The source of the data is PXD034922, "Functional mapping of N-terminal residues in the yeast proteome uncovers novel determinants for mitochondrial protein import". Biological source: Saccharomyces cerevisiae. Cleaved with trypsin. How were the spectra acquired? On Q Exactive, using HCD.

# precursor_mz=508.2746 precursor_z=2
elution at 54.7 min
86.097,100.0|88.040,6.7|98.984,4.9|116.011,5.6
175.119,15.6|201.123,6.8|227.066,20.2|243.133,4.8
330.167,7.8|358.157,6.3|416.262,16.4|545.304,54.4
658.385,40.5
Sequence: [Acetyl]-SDLIELQR
Estimated probability: 99%
Chemical formula: C43H74N12O16; Error: +0.1 ppm; Explained intensity: 94%; Bond coverage: 4 of 7; Precursor neutral mass: 1014.535 Da
Matched peaks: {"86.10": "Imm-L/I", "88.04": "Imm-D", "175.12": "y1", "227.07": "b2-H2O", "243.13": "internal IE", "330.17": "a3", "358.16": "b3", "416.26": "y3", "545.30": "y4", "658.39": "y5"}